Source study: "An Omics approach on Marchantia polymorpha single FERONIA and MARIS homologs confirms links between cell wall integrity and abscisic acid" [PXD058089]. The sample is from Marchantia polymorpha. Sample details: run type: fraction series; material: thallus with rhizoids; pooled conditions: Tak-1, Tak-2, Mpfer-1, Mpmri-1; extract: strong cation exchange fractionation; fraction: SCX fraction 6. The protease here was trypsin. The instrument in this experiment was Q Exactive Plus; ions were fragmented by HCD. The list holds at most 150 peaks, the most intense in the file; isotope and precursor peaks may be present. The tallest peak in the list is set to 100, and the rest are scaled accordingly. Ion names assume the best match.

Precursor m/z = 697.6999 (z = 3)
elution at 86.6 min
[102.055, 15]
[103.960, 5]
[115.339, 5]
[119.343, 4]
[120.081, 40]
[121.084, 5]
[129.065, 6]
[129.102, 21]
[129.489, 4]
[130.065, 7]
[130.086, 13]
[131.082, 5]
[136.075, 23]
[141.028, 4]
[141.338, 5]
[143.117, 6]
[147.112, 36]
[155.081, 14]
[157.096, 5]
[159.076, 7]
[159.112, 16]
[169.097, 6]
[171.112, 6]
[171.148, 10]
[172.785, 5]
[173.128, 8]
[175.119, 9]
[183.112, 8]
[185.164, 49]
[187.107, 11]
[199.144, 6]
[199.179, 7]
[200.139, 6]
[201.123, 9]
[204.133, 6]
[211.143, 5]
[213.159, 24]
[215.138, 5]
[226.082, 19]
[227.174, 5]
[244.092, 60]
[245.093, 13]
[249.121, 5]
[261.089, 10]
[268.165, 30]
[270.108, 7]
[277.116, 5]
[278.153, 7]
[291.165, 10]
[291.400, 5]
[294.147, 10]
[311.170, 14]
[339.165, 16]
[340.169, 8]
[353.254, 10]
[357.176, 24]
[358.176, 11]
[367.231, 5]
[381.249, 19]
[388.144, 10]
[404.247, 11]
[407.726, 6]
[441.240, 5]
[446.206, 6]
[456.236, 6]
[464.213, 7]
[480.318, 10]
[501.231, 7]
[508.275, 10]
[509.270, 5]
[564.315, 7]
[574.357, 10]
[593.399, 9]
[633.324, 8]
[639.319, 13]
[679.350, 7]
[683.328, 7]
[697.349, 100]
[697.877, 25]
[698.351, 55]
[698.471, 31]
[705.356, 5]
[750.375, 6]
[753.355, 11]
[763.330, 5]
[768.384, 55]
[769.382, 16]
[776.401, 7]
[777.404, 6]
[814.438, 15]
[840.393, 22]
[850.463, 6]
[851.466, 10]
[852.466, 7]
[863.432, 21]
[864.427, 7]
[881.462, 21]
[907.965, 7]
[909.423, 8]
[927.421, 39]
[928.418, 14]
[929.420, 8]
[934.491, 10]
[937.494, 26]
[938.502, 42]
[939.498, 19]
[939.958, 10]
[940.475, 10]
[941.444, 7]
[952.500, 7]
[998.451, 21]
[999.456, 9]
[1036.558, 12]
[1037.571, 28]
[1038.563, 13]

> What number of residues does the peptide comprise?
21 residues in total.

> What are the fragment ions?
- y1-18, 129.102
- y1-17, 130.086
- y1, 147.112
- a2, 185.164
- b2, 213.159
- internal LPG, 268.165
- y2-17, 277.116
- y2, 294.147
- b4, 367.231
- internal LPGL, 381.249
- y8^2+, 464.213
- b5, 480.318
- y4, 508.275
- b6, 593.399
- y5, 639.319
- y6, 753.355
- y7, 840.393
- y19-64^2+, 907.965
- y8-18, 909.423
- y8, 927.421
- y8 13C, 928.418
- y8 13C2, 929.420
- y19^2+, 939.958
- y9, 998.451
- y9 13C, 999.456

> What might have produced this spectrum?
VLPGLIGGSADLASSNMTLM[Oxidation]K, 98%

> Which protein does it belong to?
transketolase (AXG93_3340s1130, A0A176VV86), residues 583 to 603.

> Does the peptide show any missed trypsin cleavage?
None were missed.